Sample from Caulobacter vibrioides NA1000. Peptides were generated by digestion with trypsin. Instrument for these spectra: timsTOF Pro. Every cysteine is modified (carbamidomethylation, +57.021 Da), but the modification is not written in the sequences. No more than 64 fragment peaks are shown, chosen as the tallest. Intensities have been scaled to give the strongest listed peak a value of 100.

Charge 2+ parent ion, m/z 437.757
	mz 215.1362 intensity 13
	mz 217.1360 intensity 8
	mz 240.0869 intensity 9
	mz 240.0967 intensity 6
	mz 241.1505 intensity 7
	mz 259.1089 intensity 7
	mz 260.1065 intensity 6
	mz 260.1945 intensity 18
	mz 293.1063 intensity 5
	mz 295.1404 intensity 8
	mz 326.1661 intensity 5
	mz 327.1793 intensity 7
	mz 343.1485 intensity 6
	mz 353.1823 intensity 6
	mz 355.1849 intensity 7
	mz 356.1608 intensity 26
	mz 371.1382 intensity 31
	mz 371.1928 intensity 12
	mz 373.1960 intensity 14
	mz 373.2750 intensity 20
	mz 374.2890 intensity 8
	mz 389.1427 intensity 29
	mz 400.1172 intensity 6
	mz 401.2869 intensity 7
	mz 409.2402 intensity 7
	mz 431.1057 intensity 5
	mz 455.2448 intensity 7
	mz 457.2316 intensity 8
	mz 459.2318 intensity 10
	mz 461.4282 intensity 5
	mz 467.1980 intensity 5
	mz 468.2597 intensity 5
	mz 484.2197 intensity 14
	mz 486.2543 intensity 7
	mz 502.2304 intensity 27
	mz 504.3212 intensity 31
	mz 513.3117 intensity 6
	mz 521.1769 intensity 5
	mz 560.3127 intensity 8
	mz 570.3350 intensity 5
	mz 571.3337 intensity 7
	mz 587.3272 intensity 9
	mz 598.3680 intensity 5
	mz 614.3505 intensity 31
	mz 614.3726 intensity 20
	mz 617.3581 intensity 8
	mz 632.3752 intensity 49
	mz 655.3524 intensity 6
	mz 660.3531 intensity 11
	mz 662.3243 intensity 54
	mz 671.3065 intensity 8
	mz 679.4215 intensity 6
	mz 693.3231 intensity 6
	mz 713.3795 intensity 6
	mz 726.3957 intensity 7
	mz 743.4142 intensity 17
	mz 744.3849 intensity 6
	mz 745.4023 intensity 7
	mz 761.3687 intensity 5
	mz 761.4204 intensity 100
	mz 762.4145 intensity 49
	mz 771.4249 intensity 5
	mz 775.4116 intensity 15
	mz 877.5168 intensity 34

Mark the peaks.
215.14 → a(2)
260.19 → y(2)
353.18 → b(3)-18
371.19 → b(3)
373.28 → y(3)
484.22 → b(4)-18
502.23 → b(4)
504.32 → y(4)
632.38 → y(5)
743.41 → y(6)-18
744.38 → y(6)-17
761.42 → y(6)

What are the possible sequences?
IEQMLIK
Certainty: 0.99

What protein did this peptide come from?
Putrescine-binding periplasmic protein (CCNA_03239, A0A0H3CBV6), residues 215 to 221.

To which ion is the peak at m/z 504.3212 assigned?
The peak at m/z 504.3212 belongs to y(4), i.e. the last 4 residues (MLIK), charge 1+.